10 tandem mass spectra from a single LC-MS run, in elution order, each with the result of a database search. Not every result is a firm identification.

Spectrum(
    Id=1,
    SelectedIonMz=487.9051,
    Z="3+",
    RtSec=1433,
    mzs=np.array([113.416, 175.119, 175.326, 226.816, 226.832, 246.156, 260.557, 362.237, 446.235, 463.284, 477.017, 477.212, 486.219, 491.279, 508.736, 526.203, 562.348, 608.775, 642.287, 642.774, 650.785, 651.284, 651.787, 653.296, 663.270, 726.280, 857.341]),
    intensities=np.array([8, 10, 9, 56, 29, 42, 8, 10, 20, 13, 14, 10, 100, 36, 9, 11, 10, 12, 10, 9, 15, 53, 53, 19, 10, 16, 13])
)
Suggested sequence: (+304.21)-GEPGHPDAEAR, carrying a sodium ion in place of a proton (+21.982 Da) at an undetermined site
How sure: highly likely, 90%
Peak assignments: 486.219 -> y9^2+, 246.156 -> y2, 491.279 -> b2, 446.235 -> y4, 857.341 -> y8-17, 463.284 -> a2, 608.775 -> b9^2+, 526.203 -> int. PGHPD(+21.98), 477.212 -> y9-18^2+, 663.270 -> y6-17, 175.119 -> y1, 362.237 -> b1, 508.736 -> b7^2+

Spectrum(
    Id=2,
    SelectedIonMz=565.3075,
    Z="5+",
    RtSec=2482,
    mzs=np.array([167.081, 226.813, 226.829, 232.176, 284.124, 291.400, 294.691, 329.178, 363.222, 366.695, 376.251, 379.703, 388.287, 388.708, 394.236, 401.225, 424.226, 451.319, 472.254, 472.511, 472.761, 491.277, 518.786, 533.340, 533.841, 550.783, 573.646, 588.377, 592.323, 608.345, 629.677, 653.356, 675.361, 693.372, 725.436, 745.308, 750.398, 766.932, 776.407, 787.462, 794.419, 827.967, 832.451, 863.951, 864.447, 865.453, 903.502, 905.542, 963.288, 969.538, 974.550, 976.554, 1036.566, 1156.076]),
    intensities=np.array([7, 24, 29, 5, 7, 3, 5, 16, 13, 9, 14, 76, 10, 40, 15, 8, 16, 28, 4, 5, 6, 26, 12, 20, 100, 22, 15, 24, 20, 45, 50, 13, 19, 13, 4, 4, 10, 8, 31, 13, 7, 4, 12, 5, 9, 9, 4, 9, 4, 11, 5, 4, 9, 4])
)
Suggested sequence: (+304.21)-ADTTTAAPADAK(+304.21)PMM(+15.99)HHK(+304.21)
How sure: about even, 50%
Close rivals: (+304.21)-ADTTTAAPADAK(+304.21)PM(+15.99)MHHK(+304.21), about even, 50%
These differ only in where the modification sits.
Peak assignments under the best match: 629.677 -> y11^3+, 776.407 -> b5-18, 451.319 -> y1, 491.277 -> b2, 588.377 -> y2, 550.783 -> y6^2+, 592.323 -> b3, 675.361 -> b4-18, 573.646 -> y9^3+, 376.251 -> b1, 653.356 -> y12^3+, 787.462 -> int. PADAK(+304.21), 363.222 -> y3^2+, 693.372 -> b4, 518.786 -> y6-64^2+, 1036.566 -> y6-64, 865.453 -> b6, 766.932 -> y7^2+, 794.419 -> b5, 284.124 -> int. PAD, 294.691 -> y2^2+, 725.436 -> y3

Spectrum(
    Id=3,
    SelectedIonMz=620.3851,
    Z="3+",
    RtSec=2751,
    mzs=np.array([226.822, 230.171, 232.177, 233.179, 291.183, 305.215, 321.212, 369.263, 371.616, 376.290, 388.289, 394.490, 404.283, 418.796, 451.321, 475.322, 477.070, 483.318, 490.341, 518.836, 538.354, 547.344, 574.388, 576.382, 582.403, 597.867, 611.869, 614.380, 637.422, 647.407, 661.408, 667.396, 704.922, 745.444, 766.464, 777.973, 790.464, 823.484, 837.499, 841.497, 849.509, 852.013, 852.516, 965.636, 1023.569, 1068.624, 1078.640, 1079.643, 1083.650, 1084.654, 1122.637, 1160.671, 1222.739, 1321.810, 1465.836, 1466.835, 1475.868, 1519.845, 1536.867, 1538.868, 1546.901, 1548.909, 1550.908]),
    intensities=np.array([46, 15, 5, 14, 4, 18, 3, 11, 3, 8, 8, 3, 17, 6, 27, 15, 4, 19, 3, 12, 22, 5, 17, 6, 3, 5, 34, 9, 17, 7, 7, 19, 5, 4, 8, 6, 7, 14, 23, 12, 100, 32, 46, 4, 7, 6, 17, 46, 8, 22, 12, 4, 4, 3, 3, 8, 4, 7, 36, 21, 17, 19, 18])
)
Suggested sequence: (+304.21)-K(+304.21)VEAGQ(+0.98)VSK(+304.21)
How sure: almost certain, 99%
Precursor mass error: -0.6 ppm
Backbone bonds with an ion: 8 of 8
Protein's organism: Bdellovibrio bacteriovorus
Peak assignments: 611.869 -> b6^2+, 451.321 -> y1, 538.354 -> y2, 483.318 -> b3^2+, 305.215 -> cleaved tag, 637.422 -> y3, 823.484 -> y5, 1122.637 -> y8, 518.836 -> b4^2+, 369.263 -> b1^2+, 614.380 -> precursor-18^3+, 766.464 -> y4, 661.408 -> b7^2+, 1023.569 -> y7, 418.796 -> b2^2+, 547.344 -> b5^2+, 704.922 -> b8^2+, 965.636 -> b3, 1222.739 -> b6, 1321.810 -> b7

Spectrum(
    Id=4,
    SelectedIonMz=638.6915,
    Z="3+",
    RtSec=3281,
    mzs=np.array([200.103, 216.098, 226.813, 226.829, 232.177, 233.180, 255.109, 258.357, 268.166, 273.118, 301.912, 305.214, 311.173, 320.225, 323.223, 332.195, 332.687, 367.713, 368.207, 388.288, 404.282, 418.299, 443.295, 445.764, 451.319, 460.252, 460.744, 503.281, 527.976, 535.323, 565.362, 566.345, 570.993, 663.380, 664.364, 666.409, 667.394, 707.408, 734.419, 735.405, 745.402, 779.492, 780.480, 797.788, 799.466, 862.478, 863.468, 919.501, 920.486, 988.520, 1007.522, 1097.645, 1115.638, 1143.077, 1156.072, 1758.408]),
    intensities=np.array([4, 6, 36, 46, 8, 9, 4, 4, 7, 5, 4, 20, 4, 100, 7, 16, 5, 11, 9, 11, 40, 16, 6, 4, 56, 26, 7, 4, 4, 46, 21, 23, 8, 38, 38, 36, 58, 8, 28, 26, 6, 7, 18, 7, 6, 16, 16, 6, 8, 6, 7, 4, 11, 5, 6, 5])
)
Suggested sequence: (+304.21)-VMQAQGSQLTN(+0.98)K(+304.21)
How sure: highly likely, 90%
Close rivals: (+304.21)-VMQAQGSQ(+0.98)LTNK(+304.21), less likely, 10%
These differ only in where the modification sits.
Precursor mass error: -0.6 ppm
Backbone bonds with an ion: 10 of 11
Peak assignments under the best match: 667.394 -> y3, 451.319 -> y1, 535.323 -> b2, 404.282 -> b1, 663.380 -> b3, 734.419 -> b4, 566.345 -> y2, 305.214 -> cleaved tag, 780.480 -> y4, 862.478 -> b5, 919.501 -> b6, 988.520 -> b7-18, 273.118 -> int. QGS, 255.109 -> int. QGS-18, 445.764 -> y5-18^2+

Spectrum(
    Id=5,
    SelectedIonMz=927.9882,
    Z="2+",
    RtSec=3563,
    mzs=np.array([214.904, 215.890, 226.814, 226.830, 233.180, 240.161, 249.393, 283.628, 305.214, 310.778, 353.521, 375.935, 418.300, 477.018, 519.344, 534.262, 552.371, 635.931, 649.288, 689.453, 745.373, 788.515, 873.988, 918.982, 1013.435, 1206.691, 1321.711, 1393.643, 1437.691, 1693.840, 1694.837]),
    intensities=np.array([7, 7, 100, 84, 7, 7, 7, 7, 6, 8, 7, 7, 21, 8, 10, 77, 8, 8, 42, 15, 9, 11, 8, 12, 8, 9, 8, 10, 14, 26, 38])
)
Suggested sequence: (+304.21)-LTGIVTTTDN(+0.98)GGSTGR
How sure: highly likely, 90%
Precursor mass error: -2.0 ppm
Backbone bonds with an ion: 6 of 15
Peak assignments: 534.262 -> y6, 649.288 -> y7, 418.300 -> b1, 689.453 -> b4, 1437.691 -> y15, 918.982 -> precursor-18^2+, 788.515 -> b5, 519.344 -> b2, 1206.691 -> b9, 1321.711 -> b10, 305.214 -> cleaved tag

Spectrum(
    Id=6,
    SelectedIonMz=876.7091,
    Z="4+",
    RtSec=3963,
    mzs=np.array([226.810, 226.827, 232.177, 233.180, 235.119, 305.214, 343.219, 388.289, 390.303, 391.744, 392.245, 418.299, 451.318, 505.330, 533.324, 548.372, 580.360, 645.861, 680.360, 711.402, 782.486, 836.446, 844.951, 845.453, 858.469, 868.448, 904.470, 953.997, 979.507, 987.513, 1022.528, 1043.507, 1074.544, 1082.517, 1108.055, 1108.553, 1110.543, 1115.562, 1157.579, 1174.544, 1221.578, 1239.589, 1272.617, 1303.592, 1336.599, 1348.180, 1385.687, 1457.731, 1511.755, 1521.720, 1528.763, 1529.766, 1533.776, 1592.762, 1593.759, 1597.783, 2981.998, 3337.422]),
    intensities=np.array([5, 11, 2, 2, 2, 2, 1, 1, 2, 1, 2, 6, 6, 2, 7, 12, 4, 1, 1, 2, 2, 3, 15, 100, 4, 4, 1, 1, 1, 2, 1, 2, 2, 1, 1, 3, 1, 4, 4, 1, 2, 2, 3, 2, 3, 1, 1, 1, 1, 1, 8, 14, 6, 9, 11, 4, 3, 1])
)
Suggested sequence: (+304.21)-LTQEQLDN(+0.98)FRQEVHGNGLSSYPHPK(+304.21)
How sure: less likely, 25%
Close rivals: (+304.21)-LTQEQ(+0.98)LDNFRQEVHGNGLSSYPHPK(+304.21), less likely, 20%; (+304.21)-LTQ(+0.98)EQLDNFRQEVHGNGLSSYPHPK(+304.21), less likely, 20%; (+304.21)-LTQEQLDNFRQ(+0.98)EVHGNGLSSYPHPK(+304.21), less likely, 15%
These differ only in where the modification sits.
Peak assignments under the best match: 548.372 -> y2, 418.299 -> b1, 451.318 -> y1, 1533.776 -> b10-17, 1108.553 -> b16^2+ isotope, 390.303 -> a1, 782.486 -> y4, 305.214 -> cleaved tag, 391.744 -> y4^2+, 953.997 -> b13^2+, 1022.528 -> b14^2+, 1108.055 -> b16^2+, 904.470 -> b12^2+, 343.219 -> y3^2+

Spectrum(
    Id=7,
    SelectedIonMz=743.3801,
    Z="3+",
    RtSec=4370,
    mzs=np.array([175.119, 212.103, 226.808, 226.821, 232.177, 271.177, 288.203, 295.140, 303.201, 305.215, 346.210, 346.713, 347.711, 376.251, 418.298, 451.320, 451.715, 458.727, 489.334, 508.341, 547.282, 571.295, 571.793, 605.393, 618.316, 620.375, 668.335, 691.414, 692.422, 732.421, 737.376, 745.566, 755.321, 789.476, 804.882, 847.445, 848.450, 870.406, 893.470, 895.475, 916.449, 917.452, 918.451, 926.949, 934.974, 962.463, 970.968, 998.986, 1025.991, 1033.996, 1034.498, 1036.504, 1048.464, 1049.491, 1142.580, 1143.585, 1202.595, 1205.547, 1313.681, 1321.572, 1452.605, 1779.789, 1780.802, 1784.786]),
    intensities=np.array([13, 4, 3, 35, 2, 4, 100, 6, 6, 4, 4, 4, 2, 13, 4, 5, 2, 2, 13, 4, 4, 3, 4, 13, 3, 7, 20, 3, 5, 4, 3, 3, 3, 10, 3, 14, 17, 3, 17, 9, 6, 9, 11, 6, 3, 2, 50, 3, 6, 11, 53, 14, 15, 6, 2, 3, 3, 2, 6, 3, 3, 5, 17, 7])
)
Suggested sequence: (+304.21)-AIMASDLGLNPNSAGSDIR with a sodium ion in place of a proton (+21.982 Da); the site is not settled
How sure: highly likely, 90%
Peak assignments: 288.203 -> y2, 175.119 -> y1, 489.334 -> b2, 376.251 -> b1, 620.375 -> b3, 916.449 -> y9, 1313.681 -> y13, 926.949 -> y18^2+, 271.177 -> y2-17, 305.215 -> cleaved tag, 547.282 -> y5, 737.376 -> precursor-18^3+, 691.414 -> b4, 1143.585 -> y11, 618.316 -> y6, 804.882 -> y16^2+, 870.406 -> y17^2+, 458.727 -> y9^2+

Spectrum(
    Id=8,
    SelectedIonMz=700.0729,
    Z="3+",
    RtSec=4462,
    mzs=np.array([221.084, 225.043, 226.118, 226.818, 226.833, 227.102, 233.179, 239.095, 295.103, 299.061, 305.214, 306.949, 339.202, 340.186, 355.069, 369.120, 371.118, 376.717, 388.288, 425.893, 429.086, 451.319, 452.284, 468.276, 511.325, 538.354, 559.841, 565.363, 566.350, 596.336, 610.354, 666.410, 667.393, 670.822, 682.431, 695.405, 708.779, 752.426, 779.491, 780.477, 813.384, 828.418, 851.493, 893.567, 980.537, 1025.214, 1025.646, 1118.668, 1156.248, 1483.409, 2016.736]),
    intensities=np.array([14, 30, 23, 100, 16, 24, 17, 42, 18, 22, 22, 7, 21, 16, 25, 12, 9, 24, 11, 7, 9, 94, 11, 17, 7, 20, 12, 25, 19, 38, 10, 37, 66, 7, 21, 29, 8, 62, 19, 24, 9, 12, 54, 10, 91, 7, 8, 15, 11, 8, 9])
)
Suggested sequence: (+304.21)-YQVGVEPQLLTN(+0.98)K(+304.21)
How sure: highly likely, 90%
Precursor mass error: +0.1 ppm
Backbone bonds with an ion: 11 of 12
Protein's organism: Bdellovibrio bacteriovorus
Peak assignments: 451.319 -> y1, 980.537 -> b6, 667.393 -> y3, 752.426 -> b4, 851.493 -> b5, 596.336 -> b2, 695.405 -> b3, 227.102 -> int. EP, 780.477 -> y4, 226.118 -> int. PQ, 305.214 -> cleaved tag, 339.202 -> int. PQL, 566.350 -> y2, 468.276 -> b1, 1118.668 -> y7, 559.841 -> y7^2+, 452.284 -> int. PQLL, 893.567 -> y5

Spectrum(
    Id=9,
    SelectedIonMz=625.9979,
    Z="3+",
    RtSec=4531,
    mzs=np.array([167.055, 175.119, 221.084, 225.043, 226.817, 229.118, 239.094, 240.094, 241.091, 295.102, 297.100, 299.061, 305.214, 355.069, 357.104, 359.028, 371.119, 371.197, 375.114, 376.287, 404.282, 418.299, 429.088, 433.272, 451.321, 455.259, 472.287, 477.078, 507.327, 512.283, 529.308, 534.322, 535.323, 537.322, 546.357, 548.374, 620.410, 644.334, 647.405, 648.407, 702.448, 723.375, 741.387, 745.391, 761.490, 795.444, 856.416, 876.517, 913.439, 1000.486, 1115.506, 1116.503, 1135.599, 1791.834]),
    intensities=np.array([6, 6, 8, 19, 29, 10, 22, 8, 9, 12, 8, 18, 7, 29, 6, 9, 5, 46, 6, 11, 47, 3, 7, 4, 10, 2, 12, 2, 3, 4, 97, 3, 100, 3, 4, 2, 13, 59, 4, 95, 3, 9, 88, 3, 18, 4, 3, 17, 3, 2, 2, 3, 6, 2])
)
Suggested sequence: (+304.21)-VMILDSGDPN(+0.98)GPLSR
How sure: almost certain, 99%
Precursor mass error: -0.7 ppm
Backbone bonds with an ion: 12 of 14
Peak assignments: 535.323 -> b2, 529.308 -> y5, 648.407 -> b3, 741.387 -> y7, 644.334 -> y6, 404.282 -> b1, 371.197 -> y7^2+, 761.490 -> b4, 876.517 -> b5, 620.410 -> a3, 472.287 -> y4, 376.287 -> a1, 229.118 -> int. LD, 723.375 -> y7-18, 305.214 -> cleaved tag, 175.119 -> y1, 1135.599 -> b8, 375.114 -> int. DSGD, 512.283 -> y5-17, 913.439 -> y9, 856.416 -> y8, 507.327 -> a2, 455.259 -> y4-17

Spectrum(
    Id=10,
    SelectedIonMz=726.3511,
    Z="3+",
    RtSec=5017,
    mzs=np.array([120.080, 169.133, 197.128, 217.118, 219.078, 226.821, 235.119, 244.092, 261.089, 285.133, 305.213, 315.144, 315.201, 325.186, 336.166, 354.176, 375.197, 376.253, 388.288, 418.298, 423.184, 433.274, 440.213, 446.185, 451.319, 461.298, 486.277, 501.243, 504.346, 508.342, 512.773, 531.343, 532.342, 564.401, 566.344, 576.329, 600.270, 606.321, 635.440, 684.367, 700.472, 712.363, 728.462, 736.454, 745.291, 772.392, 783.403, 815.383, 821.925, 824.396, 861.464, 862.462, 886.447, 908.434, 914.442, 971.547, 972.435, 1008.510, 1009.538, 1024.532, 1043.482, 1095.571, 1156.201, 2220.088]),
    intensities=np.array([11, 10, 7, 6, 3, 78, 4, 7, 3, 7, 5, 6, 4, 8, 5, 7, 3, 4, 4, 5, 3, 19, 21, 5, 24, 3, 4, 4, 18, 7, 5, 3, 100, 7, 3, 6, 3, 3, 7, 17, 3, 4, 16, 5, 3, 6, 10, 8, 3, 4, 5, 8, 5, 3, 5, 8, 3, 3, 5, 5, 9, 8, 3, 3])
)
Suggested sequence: (+304.21)-AGVPVQDMEMWQFHPT
How sure: almost certain, 99%
Precursor mass error: -4.2 ppm
Backbone bonds with an ion: 9 of 15
Peak assignments: 532.342 -> b3, 440.213 -> int. PVQD, 433.274 -> b2, 504.346 -> a3, 728.462 -> b5, 120.080 -> imm(F), 971.547 -> b7, 325.186 -> int. PVQ, 815.383 -> y6, 354.176 -> y3, 217.118 -> y2, 305.213 -> cleaved tag, 336.166 -> y3-18, 446.185 -> int. MWQ, 501.243 -> y4, 376.253 -> b1, 700.472 -> a5

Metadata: The digesting enzyme was trypsin. The instrument was Orbitrap Fusion Lumos.